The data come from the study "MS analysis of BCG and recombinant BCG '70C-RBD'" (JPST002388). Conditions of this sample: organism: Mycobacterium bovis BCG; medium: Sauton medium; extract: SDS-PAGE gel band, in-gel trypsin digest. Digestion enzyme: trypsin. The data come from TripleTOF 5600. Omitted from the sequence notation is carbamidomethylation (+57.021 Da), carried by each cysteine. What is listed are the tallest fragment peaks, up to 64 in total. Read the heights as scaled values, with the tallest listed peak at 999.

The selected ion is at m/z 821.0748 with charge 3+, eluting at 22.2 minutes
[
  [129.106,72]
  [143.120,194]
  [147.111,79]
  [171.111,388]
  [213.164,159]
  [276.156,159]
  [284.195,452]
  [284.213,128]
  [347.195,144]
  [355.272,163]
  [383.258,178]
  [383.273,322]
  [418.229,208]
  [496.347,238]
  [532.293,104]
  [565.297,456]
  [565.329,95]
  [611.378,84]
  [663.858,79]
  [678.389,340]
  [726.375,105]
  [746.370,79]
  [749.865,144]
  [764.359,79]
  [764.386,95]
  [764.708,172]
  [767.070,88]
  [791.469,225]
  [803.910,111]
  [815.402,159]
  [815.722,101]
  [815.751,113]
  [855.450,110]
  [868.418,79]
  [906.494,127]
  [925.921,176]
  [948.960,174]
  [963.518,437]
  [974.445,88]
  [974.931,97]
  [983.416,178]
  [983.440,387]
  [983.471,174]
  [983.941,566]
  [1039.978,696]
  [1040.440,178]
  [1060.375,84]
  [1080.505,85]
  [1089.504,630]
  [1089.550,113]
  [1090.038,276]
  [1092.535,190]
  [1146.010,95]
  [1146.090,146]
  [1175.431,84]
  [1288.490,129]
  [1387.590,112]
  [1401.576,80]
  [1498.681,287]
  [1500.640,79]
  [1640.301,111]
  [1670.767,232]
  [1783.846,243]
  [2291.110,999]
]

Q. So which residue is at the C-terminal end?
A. Lysine, written K.

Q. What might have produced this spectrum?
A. AVIVIDDEDRENEGDLIFAAEK
Estimated confidence: 99%

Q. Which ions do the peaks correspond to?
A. [(143.120, "a2"), (147.111, "y1"), (171.111, "b2"), (276.156, "y2"), (284.195, "b3"), (347.195, "y3"), (418.229, "y4"), (496.347, "b5"), (565.297, "y5"), (611.378, "b6"), (678.389, "y6"), (746.370, "y13++"), (749.865, "b13++"), (791.469, "y7"), (815.402, "parent-NH3+++"), (855.450, "b8"), (868.418, "y15++"), (906.494, "y8"), (925.921, "y16++"), (948.960, "b17++"), (963.518, "y9"), (974.445, "y17-H2O++"), (974.931, "y17-NH3++"), (983.440, "y17++"), (983.941, "y17++ 13C"), (1039.978, "y18++"), (1080.505, "y19-H2O++"), (1089.504, "y19++"), (1498.681, "b13"), (1670.767, "b15"), (1783.846, "b16"), (2291.110, "y20")]

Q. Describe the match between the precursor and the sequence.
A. +0.2 ppm, based on a calculated m/z of 821.0746.